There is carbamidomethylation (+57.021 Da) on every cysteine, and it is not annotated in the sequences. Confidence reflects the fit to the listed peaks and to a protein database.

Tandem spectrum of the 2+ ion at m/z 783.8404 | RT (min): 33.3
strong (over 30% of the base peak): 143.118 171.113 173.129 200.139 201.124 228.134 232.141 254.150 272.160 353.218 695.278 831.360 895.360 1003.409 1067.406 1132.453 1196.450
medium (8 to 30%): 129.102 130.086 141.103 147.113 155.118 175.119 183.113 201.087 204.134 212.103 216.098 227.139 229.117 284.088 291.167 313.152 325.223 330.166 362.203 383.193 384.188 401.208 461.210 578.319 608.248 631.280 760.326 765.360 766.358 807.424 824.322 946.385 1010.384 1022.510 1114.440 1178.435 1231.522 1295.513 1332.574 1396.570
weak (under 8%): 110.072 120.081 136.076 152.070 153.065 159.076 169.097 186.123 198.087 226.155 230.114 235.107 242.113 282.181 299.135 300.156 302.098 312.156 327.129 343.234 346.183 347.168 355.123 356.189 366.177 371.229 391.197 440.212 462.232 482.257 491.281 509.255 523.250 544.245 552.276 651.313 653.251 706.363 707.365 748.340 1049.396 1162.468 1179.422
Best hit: AVTVEGDAESM(+15.99)NDGR
Assignment confidence: confident
PTMs: oxidation on M11
Elemental formula: C60H99N19O28S
Theoretical neutral mass: 1565.6628 Da
Precursor error: +2.2 ppm
Backbone bonds with an ion: 13 of 14
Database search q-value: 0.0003
Organism: Caenorhabditis elegans
Measured neutral mass: 1565.666 Da
Identified fragments: 143.12 (a2), 171.11 (b2), 173.13 (internal-VT-CO), 175.12 (y1), 183.11 (internal-VT-H2O), 201.09 (internal-AE), 201.12 (internal-VT), 229.12 (internal-VE), 232.14 (y2), 254.15 (b3-H2O), 272.16 (b3), 284.09 (internal-EGD-H2O), 302.10 (internal-EGD), 312.16 (internal-TVE-H2O), 330.17 (internal-TVE), 343.23 (a4), 347.17 (y3), 353.22 (b4-H2O), 371.23 (b4), 461.21 (y4), 482.26 (b5-H2O), 544.25 (y5-CH4SO), 608.25 (y5), 631.28 (y6-CH4SO), 695.28 (y6), 760.33 (y7-CH4SO), 824.32 (y7), 831.36 (y8-CH4SO), 895.36 (y8), 946.39 (y9-CH4SO), 1003.41 (y10-CH4SO), 1010.38 (y9), 1049.40 (y10-H2O), 1067.41 (y10), 1132.45 (y11-CH4SO), 1178.44 (y11-H2O), 1179.42 (y11-NH3), 1196.45 (y11), 1231.52 (y12-CH4SO), 1295.51 (y12), 1332.57 (y13-CH4SO), 1396.57 (y13)

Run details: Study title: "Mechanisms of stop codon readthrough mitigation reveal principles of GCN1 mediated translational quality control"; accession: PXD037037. The study covers Caenorhabditis elegans and Homo sapiens. Digestion: trypsin. The instrument in this experiment was Q Exactive HF; ions were fragmented by HCD.